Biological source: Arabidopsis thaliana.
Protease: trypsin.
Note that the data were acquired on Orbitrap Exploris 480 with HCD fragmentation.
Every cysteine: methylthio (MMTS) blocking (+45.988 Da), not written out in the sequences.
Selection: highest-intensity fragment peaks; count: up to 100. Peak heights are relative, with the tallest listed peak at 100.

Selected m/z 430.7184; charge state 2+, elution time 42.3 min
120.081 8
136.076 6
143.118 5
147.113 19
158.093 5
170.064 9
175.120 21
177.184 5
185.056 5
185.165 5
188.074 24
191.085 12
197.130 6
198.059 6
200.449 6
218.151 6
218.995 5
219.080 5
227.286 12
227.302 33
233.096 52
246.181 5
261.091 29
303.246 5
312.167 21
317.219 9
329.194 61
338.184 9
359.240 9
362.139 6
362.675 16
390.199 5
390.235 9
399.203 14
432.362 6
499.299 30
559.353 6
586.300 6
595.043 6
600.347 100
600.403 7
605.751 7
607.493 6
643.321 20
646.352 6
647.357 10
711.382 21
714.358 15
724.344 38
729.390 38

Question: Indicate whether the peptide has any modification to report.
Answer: Negative.

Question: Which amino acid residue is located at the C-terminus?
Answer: R = arginine.

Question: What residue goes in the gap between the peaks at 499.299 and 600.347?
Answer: A difference of 101.048 is observed; it matches threonine (T), residue mass 101.048.

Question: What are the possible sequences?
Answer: METGIPGR (confident, 99%)

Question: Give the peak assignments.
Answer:
y1-NH3+: 158.093
y1+: 175.120
a2+: 233.096
b2+: 261.091
y3-NH3+: 312.167
y3+: 329.194
b3+: 362.139
y5+: 499.299
y6+: 600.347
y7-H2O+: 711.382
y7+: 729.390

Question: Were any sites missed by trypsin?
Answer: There are none.

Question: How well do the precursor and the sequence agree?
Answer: Error +0.1 ppm vs. calculated m/z 430.7184.